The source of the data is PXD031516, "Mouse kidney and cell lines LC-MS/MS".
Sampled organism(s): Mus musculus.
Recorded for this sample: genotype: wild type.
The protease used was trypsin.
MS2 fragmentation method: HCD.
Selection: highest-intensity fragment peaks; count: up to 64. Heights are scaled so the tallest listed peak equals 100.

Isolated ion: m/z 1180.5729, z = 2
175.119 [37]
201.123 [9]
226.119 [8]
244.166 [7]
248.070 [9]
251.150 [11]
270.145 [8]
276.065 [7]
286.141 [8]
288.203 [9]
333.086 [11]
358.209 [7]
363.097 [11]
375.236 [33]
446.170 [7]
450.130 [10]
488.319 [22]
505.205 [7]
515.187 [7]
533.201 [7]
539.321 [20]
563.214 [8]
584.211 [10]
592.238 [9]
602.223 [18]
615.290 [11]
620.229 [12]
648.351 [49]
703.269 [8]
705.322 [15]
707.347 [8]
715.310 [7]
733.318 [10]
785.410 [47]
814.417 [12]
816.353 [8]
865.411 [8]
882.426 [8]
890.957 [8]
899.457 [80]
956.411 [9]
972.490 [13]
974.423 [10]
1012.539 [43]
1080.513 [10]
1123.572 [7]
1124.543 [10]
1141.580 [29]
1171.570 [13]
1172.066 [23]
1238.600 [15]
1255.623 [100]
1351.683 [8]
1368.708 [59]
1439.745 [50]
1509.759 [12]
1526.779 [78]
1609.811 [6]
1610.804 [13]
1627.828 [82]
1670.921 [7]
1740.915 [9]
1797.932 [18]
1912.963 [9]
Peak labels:
175.119  y1
201.123  b2
248.070  internal SC[Carbamidomethyl]
270.145  b3-H2O
276.065  internal C[Carbamidomethyl]D
286.141  internal DGL
288.203  y2
333.086  internal C[Carbamidomethyl]DG
358.209  y3-NH3
363.097  internal SC[Carbamidomethyl]D
375.236  y3
446.170  internal C[Carbamidomethyl]DGL
450.130  internal SSC[Carbamidomethyl]D
488.319  y4
563.214  b5
602.223  b6-H2O
648.351  y5
705.322  a7
715.310  b7-H2O
733.318  b7
785.410  y6
814.417  y14++
816.353  b8-H2O
882.426  y7-NH3
890.957  y16-NH3++
899.457  y7
974.423  b10-H2O
1012.539  y8
1080.513  y19++
1123.572  y9-H2O
1141.580  y9
1171.570  parent-H2O++
1172.066  parent-NH3++
1238.600  y10-NH3
1255.623  y10
1351.683  y11-NH3
1368.708  y11
1439.745  y12
1509.759  y13-NH3
1526.779  y13
1609.811  y14-H2O
1610.804  y14-NH3
1627.828  y14
1740.915  y15
1797.932  y16
1912.963  y17
Best match: LSSC[Carbamidomethyl]DGLTSAINELNHC[Carbamidomethyl]LSLR 0.99
PTMs: carbamidomethylation on C4 and carbamidomethylation on C17; Calculated mass: 2359.1260 Da; Explained intensity: 86%; Bonds covered: 18 of 20; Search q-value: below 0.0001; Source protein: Bifunctional glutamate/proline--tRNA ligase (Eprs1, B9EIU1); Species: Mus musculus